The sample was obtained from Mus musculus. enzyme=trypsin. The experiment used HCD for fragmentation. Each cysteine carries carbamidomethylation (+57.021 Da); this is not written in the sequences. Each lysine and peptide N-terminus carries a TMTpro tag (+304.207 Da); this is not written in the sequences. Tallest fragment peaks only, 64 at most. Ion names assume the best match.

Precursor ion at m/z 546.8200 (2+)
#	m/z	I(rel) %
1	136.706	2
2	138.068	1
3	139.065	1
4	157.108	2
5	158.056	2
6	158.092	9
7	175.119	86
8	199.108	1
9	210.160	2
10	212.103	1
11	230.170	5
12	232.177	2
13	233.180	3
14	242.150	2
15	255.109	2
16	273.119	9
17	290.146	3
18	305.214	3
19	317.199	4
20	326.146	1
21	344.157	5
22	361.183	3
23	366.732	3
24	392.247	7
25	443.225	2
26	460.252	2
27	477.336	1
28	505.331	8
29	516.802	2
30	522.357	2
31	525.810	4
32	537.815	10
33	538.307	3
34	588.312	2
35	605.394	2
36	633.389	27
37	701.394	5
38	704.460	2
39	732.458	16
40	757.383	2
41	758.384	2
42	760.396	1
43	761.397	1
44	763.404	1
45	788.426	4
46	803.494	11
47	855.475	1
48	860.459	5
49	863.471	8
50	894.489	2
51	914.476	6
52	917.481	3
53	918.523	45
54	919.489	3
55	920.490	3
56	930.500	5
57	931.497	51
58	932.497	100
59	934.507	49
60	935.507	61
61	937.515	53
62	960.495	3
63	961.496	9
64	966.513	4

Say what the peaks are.
y1 at 175.119; y2 at 290.146; y3 at 361.183; y4 at 460.252; y5 at 588.312; y6 at 701.394; b1 at 392.247; b2 at 505.331; b3 at 633.389; b4 at 732.458; b5 at 803.494; b6 at 918.523; y1-18 at 157.108; y1-17 at 158.092; y2-17 at 273.119; y3-17 at 344.157; y4-17 at 443.225; a2 at 477.336; a3 at 605.394; a4 at 704.460; prec-18(2+) at 537.815; prec-17(2+) at 538.307; intact tag at 305.214

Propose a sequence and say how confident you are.
SLQVADR
Match probability: 99%
Alternative assignments: nothing close